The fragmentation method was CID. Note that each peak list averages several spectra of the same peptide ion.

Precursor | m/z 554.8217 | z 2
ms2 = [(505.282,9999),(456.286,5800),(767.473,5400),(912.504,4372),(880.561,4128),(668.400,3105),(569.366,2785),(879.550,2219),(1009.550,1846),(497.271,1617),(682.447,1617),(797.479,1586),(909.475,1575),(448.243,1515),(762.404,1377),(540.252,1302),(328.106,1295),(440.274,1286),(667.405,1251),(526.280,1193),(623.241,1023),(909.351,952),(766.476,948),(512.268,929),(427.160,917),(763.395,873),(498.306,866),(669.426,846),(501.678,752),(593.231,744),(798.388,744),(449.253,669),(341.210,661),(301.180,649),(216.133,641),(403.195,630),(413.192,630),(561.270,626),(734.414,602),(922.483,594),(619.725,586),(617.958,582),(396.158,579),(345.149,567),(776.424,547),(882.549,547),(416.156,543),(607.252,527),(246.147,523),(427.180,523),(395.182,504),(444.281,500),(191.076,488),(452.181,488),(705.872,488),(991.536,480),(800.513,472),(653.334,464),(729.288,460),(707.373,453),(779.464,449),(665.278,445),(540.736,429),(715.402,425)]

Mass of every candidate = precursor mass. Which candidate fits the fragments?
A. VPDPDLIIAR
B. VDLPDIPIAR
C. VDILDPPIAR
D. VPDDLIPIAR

D
b and y ions with a match: 5 for A, 7 for B, 5 for C and 11 for D.

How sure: secure
Explained peaks:
246.147,y2
456.286,y4
569.366,y5
682.447,y6
797.479,y7
912.504,y8
1009.550,y9
505.282,y9^2+
427.180,b4
540.252,b5
653.334,b6
779.464,y7-H2O
448.243,y8-NH3^2+
991.536,y9-H2O
512.268,a5
328.106,PDD internal